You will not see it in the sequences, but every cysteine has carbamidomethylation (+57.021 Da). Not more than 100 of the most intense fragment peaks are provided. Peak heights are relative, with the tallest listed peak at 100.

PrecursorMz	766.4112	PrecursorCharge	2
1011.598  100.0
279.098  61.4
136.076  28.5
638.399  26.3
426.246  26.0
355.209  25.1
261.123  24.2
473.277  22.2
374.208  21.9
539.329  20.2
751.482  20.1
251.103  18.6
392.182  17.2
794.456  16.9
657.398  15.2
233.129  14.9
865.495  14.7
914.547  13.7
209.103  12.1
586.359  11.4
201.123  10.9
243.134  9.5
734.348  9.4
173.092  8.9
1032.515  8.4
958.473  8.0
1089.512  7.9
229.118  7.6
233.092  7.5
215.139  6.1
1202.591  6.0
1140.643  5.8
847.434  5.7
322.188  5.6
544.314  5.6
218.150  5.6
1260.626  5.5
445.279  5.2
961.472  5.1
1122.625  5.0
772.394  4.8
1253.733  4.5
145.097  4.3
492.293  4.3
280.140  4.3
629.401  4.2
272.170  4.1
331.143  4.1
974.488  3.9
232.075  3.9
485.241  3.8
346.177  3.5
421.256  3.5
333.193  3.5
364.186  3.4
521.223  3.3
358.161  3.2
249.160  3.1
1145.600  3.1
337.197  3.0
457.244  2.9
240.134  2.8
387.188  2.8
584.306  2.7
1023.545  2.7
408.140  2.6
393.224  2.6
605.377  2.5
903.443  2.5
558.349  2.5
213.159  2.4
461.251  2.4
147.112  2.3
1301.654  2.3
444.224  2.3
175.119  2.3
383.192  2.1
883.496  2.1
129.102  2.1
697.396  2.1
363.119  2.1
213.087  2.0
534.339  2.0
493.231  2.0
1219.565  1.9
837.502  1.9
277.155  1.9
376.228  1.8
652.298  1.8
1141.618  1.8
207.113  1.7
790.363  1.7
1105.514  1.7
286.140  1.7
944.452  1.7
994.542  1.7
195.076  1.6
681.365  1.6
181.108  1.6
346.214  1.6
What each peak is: 129.10 (y1-H2O), 136.08 (imm Y), 147.11 (y1), 181.11 (AH-CO internal), 201.12 (y2-NH3), 209.10 (AH internal), 213.16 (IV internal), 215.14 (LE-CO internal), 218.15 (y2), 229.12 (DL internal), 233.13 (PY-CO internal), 243.13 (LE internal), 249.16 (YI-CO internal), 251.10 (a2), 261.12 (PY internal), 277.16 (YI internal), 279.10 (b2), 280.14 (AHA internal), 322.19 (IAH internal), 337.20 (y3-H2O), 355.21 (y3), 358.16 (DLE internal), 364.19 (a3), 374.21 (PYI internal), 392.18 (b3), 393.22 (IAHA internal), 421.26 (VIAH internal), 426.25 (y4), 473.28 (PYIV internal), 493.23 (a4), 521.22 (b4), 539.33 (y5), 586.36 (PYIVI internal), 638.40 (y6), 657.40 (PYIVIA internal), 751.48 (y7), 914.55 (y8), 1011.60 (y9), 1122.63 (y10-H2O), 1140.64 (y10), 1253.73 (y11)
Best candidate: YDLEPYIVIAHAK [confident, 99%]
Calculated monoisotopic mass: 1530.8082 Da; Mass error: -0.2 ppm; Matched intensity: 71%; Bond coverage: 11 of 12; Protein match: Fibrous sheath-interacting protein 2 (g.27574, A0A1B6EJS3); Location: 405-417; Measured neutral mass: 1530.808 Da; Order taken from the database: Y1-D2
Looks chimeric with: ACVIMWSVANEPR, charge 2, m/z 766.87; its peaks: 175.12 (y1), 232.08 (b2), 272.17 (y2), 331.14 (b3), 444.22 (b4), 772.39 (y7), 958.47 (y8), 1089.51 (y9)

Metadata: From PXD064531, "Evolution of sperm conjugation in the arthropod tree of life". The sample: organism: Cuerna striata; material: spermatostyles (pooled from several males); extract: SDS-PAGE gel slice, in-gel tryptic digest; fraction: gel slice 2. enzyme=trypsin. Data were collected on Orbitrap Fusion Lumos.